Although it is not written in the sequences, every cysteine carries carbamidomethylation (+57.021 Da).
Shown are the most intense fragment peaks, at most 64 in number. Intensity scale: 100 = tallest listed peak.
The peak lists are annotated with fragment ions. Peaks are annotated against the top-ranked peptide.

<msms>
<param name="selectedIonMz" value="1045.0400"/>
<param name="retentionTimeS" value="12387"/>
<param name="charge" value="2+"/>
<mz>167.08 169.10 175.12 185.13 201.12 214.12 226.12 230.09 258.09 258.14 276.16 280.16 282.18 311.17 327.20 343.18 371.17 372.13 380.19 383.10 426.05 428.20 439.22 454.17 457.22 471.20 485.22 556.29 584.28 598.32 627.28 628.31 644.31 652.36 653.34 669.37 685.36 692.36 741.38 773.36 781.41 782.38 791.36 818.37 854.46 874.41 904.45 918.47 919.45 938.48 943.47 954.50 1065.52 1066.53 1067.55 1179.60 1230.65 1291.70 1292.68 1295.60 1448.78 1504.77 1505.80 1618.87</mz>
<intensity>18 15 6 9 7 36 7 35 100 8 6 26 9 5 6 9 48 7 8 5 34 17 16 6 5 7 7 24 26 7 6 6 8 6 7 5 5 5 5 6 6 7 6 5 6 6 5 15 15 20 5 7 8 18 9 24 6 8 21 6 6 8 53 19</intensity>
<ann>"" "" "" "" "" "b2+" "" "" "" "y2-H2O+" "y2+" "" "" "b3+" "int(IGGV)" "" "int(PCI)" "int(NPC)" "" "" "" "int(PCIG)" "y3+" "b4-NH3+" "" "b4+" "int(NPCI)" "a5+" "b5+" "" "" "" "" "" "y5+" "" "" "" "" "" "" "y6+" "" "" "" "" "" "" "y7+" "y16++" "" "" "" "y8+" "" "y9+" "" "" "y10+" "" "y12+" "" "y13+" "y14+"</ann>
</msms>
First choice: VNPCIGGVILFHETLYQ(+0.98)K
Confidence: 99%
Modified residues: deamidation on Q17
Formula: C96H149N23O27S
Calculated monoisotopic mass: 2088.0714 Da
Precursor error: -2.8 ppm
Explained intensity: 47%
Bonds covered: 13 of 17
Protein: Fructose-bisphosphate aldolase A (ALDOA, P04075)
Position in protein: 70-87
Protein's organism: Homo sapiens
Neutral mass: 2088.065 Da

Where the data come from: Organism: Homo sapiens. The sample: material: eutopic endometrial stromal cells; clinical group: control (no endometriosis); method: SILAC spike-in standard, Q Exactive LC-MS/MS. Enzyme used for proteolysis: trypsin. Spectra were acquired by HCD fragmentation.